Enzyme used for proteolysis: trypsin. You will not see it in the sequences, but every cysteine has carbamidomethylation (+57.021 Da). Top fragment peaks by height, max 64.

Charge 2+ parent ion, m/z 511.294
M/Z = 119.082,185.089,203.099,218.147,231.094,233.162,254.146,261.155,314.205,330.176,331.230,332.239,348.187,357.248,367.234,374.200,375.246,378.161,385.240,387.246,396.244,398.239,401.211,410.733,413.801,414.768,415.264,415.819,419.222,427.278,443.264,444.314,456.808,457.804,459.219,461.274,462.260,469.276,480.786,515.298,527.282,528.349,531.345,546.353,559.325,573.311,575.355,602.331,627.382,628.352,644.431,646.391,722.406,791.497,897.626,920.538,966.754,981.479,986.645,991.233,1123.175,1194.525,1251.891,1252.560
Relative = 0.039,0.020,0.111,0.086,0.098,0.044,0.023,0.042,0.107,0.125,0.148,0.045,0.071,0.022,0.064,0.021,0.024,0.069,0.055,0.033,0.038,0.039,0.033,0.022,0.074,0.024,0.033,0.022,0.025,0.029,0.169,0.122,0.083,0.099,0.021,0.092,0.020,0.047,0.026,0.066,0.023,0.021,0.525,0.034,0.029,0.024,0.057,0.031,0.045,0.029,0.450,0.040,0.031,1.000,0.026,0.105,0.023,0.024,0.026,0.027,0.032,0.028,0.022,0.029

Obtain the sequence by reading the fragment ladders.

The precursor at m/z 511.294 with charge 2+ has a neutral mass of 1020.573 Da.

y ladder (C-terminus first), start = water + proton (19.018):
y2 218.147: +199.129 = a gap that may be A + K (this step gives no order)
y3 331.230: +113.083 = L/I
y4 444.314: +113.084 = L/I
y5 531.345: +87.031 = S
y6 644.431: +113.086 = L/I
y7 791.497: +147.066 = F
y8 920.538: +129.041 = E
Spacing between the final y ion and MH+: 101.04 = T

b series read N-terminus first; origin at a proton (1.007):
b2 231.094: +230.087 = a gap that may be E + T (this step gives no order)
b3 378.161: +147.067 = F

Reading, N- to C-terminus: TEFLSLL<199.129> (unresolved stretches are given as masses). L stands for leucine or isoleucine, which have the same mass.

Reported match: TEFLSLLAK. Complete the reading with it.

Gap 199.129 -> AK (199.132)
Its calculated mass is 1020.586 Da, and the precursor gives 1020.573.

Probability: 99%
Annotated peaks:
a(2): 203.099
y(2): 218.147
b(2): 231.094
FL-CO internal: 233.162
FL internal: 261.155
y(3)-NH3: 314.205
FLS-H2O internal: 330.176
y(3): 331.230
FLS internal: 348.187
b(3): 378.161
SLLA internal: 385.240
y(7)-H2O^2+: 387.246
y(7)^2+: 396.244
y(4): 444.314
FLSL internal: 461.274
y(5): 531.345
y(6): 644.431
y(7): 791.497
y(8): 920.538